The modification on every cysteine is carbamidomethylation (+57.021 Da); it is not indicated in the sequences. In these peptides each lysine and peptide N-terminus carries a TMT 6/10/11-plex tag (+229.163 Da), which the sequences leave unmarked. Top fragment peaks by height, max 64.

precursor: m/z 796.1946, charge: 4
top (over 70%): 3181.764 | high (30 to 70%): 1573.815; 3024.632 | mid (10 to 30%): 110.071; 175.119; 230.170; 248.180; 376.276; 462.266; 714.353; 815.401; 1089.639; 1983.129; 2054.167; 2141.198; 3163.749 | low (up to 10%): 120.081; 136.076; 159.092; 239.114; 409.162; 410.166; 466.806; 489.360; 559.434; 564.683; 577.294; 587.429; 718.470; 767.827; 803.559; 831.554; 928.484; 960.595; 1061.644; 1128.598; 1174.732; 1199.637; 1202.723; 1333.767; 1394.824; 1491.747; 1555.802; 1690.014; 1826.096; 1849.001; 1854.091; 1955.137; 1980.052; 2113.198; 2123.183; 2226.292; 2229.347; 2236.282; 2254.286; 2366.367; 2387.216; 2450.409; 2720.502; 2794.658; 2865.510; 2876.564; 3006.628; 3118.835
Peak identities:
y1 +R 175.119
y4 +SSI 462.266
y5 +D 577.294
y6 +H 714.353
y7 +T 815.401
y8 +L 928.484
y10 +SI 1128.598
y11 +A 1199.637
y13 +YE 1491.747
y14 +K 1849.001
y15 +M 1980.052
b1 +K 587.429
b2 +M 718.470
b3 +L 831.554
b4 +E 960.595
b5 +E 1089.639
b6 +I 1202.723
b7 +M 1333.767
b9 +KY 1854.091
b10 +E 1983.129
b11 +A 2054.167
b12 +S 2141.198
b13 +I 2254.286
b17 2720.502
b12-H2O 2123.183
b13-H2O 2236.282
b15-H2O 2450.409
b19-H2O 2876.564
a1 559.434
a3 803.559
a5 1061.644
a6 1174.732
a9 1826.096
a10 1955.137
a12 2113.198
a13 2226.292
p 3181.764
int TH 239.114
imm H 110.071
imm Y 136.076
tag ion 230.170
Candidate: KMLEEIMKYEASILTHDSSIR
Conf.: confident, 99%
Competing matches: none in contention
Modified residues: only the fixed ones
Molecular formula: C132[13C]12H240N31[15N]3O41S2
Monoisotopic mass: 3180.7495 Da
Share of listed intensity explained: 65%
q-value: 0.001
Protein match: Fibrinogen gamma chain (FGG, P02679)
Protein positions: 114-134
Measured neutral mass: 3180.749 Da

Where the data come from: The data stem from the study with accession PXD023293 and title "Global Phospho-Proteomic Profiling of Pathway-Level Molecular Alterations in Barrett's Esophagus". Organism(s): Homo sapiens. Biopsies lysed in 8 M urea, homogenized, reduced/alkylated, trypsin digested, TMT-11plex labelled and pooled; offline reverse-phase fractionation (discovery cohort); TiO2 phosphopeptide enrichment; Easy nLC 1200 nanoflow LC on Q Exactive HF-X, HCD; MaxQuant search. The sample: material: esophageal biopsy; multiplexed: Barrett's esophagus, paired adjacent normal and non-Barrett's control biopsies. For digestion, trypsin was used. Instrument | Q Exactive HF-X. These are deconvoluted peaks, so an ion of higher charge, the precursor included, can appear at its 1+ m/z.